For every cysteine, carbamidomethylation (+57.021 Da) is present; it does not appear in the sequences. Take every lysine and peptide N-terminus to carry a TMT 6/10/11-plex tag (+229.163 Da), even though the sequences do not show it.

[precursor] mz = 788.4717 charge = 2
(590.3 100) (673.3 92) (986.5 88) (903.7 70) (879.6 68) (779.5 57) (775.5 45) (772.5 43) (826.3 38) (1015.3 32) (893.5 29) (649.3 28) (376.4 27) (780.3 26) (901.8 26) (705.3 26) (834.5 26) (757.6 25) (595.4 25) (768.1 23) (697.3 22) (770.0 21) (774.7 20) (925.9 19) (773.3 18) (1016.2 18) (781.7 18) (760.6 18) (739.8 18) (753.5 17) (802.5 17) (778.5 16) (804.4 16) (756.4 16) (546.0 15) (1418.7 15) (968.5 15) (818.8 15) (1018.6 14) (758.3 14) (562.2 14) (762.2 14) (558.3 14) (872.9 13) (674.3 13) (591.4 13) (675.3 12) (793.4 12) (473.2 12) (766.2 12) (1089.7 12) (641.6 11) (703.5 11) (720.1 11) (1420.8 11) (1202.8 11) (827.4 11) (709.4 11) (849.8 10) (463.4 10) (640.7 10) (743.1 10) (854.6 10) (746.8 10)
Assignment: GSLADVVDTLK, very strong
Modified residues: only the fixed ones; Calculated monoisotopic mass: 1574.9285 Da; Mass error: +0.2 ppm; Intensity explained: 42%; Backbone bonds with an ion: 8 of 10; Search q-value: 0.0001
Peak assignments: 590.3 (y3), 673.3 (b5), 986.5 (b8), 903.7 (y6), 779.5 (parent-H2O++), 772.5 (b6), 376.4 (y1), 705.3 (y4), 773.3 (b6 isotope), 804.4 (y5), 968.5 (b8-H2O), 1018.6 (y7), 558.3 (b4), 674.3 (b5 isotope), 591.4 (y3 isotope), 1089.7 (y8), 1202.8 (y9)

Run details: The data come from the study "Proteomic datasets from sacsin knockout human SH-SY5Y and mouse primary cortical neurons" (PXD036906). The sample originates from Mus musculus. Protease: trypsin. Fragmentation technique: CID. Expect fragment mass errors of up to 0.5 m/z.